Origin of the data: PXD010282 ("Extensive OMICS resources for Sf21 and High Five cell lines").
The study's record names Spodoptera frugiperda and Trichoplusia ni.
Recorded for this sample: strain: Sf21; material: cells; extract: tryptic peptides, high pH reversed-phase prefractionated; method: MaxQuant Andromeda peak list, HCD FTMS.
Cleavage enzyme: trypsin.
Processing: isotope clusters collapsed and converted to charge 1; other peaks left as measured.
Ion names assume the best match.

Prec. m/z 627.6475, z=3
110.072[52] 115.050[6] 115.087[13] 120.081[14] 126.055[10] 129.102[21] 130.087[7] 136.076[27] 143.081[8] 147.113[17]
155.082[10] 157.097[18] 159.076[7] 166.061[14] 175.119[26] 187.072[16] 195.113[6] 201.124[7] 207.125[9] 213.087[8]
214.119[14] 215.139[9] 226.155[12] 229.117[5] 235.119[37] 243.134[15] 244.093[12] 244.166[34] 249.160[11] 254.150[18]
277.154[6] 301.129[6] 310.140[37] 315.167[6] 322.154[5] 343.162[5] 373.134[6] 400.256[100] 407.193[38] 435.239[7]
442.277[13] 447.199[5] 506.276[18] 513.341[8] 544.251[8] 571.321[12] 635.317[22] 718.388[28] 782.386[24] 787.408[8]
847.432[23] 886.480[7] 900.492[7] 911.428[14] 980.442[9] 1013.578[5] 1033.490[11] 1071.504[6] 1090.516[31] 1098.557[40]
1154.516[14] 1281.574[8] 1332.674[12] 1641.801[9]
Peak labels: 147.113 [y1 +K]; 244.166 [y2 +P]; 886.480 [y7]; 1098.557 [y9 +PD]; 1332.674 [y11 +PH]; 1641.801 [y14 +PPD]; 143.081 [b2 +AA]; 129.102 [y1-H2O]; 130.087 [y1-NH3]; 226.155 [y2-H2O]; 115.087 [a2]; 110.072 [Imm-H]
Candidates, best first:
  AAPPPDPHPDWQNLTPK | 90%
Molecular formula: C86H125N23O25
Calculated monoisotopic mass: 1879.9217 Da
Precursor mass error: -0.5 ppm
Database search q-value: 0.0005
Peptide ends: one end was not made by the enzyme